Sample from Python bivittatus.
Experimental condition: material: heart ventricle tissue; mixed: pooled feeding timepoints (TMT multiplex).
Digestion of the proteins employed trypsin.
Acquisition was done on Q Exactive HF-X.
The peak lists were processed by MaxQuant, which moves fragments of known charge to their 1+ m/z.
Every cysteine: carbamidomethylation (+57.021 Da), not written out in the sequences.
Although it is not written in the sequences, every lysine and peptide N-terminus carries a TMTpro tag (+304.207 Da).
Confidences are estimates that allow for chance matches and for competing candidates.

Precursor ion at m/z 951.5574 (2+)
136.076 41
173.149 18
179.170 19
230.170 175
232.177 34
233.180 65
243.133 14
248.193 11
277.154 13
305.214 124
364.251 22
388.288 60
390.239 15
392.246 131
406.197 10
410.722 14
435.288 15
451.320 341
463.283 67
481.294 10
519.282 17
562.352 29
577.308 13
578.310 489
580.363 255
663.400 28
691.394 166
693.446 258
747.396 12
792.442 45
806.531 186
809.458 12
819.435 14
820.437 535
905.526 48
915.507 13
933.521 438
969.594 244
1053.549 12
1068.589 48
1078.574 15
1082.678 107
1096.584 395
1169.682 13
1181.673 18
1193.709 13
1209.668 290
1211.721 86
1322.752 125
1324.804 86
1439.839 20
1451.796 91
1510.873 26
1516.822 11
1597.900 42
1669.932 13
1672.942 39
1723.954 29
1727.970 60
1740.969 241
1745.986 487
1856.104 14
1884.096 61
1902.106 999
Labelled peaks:
| m/z | ion |
|---|---|
| 451.320 | y1 |
| 580.363 | y2 |
| 693.446 | y3 |
| 806.531 | y4 |
| 969.594 | y5 |
| 1082.678 | y6 |
| 1211.721 | y7 |
| 1324.804 | y8 |
| 1439.839 | y9 |
| 1510.873 | y10 |
| 392.246 | b1 |
| 463.283 | b2 |
| 578.310 | b3 |
| 691.394 | b4 |
| 820.437 | b5 |
| 933.521 | b6 |
| 1096.584 | b7 |
| 1209.668 | b8 |
| 1322.752 | b9 |
| 1451.796 | b10 |
| 562.352 | y2-H2O |
| 1193.709 | y7-H2O |
| 915.507 | b6-H2O |
| 1078.574 | b7-H2O |
| 364.251 | a1 |
| 435.288 | a2 |
| 663.400 | a4 |
| 792.442 | a5 |
| 905.526 | a6 |
| 1068.589 | a7 |
| 1181.673 | a8 |
| 1902.106 | precursor |
| 243.133 | int. IE |
| 277.154 | int. IY |
| 390.239 | int. IYL |
| 406.197 | int. EIY |
| 519.282 | int. IEIY |
| 136.076 | imm Y |
| 305.214 | tag ion |
Top candidate: SADIEIYLLEK [0.99]
Molecular formula: C75[13C]14H146N14[15N]4O26
Precursor error: -0.2 ppm
Bonds covered: 10 of 10
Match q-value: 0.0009
Protein: Myosin heavy chain, cardiac muscle isoform isoform X3 (LOC103050634, A0A9F2QWV4)
Position in protein: 349-359
Organism: Python bivittatus
Precursor neutral mass: 1901.100 Da
Peptide ends: one end was not made by the enzyme
Residues whose order the peaks leave open: none